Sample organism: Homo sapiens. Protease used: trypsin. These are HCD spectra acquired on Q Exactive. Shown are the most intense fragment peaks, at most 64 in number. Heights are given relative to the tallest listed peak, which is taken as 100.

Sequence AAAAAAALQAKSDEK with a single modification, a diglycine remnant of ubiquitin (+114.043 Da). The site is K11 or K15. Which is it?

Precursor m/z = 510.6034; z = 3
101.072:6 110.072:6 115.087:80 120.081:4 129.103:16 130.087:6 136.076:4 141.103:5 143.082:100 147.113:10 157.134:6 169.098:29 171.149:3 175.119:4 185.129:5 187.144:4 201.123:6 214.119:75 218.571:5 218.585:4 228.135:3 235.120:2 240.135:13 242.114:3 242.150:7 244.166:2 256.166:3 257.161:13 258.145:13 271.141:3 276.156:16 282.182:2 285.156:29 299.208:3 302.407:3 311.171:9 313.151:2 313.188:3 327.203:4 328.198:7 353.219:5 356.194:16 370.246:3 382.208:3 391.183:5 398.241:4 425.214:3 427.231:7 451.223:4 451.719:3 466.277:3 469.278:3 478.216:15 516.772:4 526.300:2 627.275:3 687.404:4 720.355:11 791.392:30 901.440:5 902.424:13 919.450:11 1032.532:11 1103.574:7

Site assignment: K11 (AAAAAAALQAK[GG]SDEK). Modification at K11 explains y1+ at 147.113, y2+ at 276.156 and y4+ at 478.216; modification at K15 does not.

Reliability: confident
Peak assignments:
  101.072 Imm-Q
  115.087 a2+
  129.103 y1-H2O+
  130.087 y1-NH3+
  143.082 b2+
  147.113 y1+
  157.134 internal AL-CO
  185.129 internal AL
  214.119 b3+
  242.150 internal LQ
  256.166 internal AAL
  257.161 a4+
  258.145 y2-H2O+
  276.156 y2+
  285.156 b4+
  313.188 internal ALQ
  327.203 internal AAAL
  328.198 a5+
  356.194 b5+
  391.183 y3+
  427.231 b6+
  451.223 y7-H2O++
  451.719 y7-NH3++
  478.216 y4+
  516.772 y8++
  720.355 y5+
  791.392 y6+
  901.440 y7-H2O+
  902.424 y7-NH3+
  919.450 y7+
  1032.532 y8+
  1103.574 y9+